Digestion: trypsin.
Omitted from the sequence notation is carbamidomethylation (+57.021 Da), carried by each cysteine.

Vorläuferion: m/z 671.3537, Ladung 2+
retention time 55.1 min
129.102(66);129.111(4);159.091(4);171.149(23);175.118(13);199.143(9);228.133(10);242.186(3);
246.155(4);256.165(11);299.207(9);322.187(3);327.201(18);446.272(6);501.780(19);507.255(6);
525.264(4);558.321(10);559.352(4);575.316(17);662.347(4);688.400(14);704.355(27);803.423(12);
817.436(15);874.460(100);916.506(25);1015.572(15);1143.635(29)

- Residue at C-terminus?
  R = arginine.

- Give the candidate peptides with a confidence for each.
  {"[-17.0265]-QDLKGLEETVAR": "very strong"}

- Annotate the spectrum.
  y1 = 175.12, y2 = 246.16, y4 = 446.27, y5 = 575.32, y6 = 704.36, y7 = 817.44, y8 = 874.46, y9^2 = 501.78, y10^2 = 558.32, b5 = 525.26, b5-H2O = 507.26, p-H2O^2 = 662.35, internal LK = 242.19, internal LKG = 299.21

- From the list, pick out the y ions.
  y1, y2, y4, y5, y6, y7, y8, y9 and y10.

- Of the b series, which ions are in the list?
  b5.

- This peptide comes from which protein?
  Kinesin heavy chain isoform 5A (KIF5A, Q12840), residues 778 to 789.

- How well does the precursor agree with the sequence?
  Calc. m/z 671.3541, error -0.6 ppm.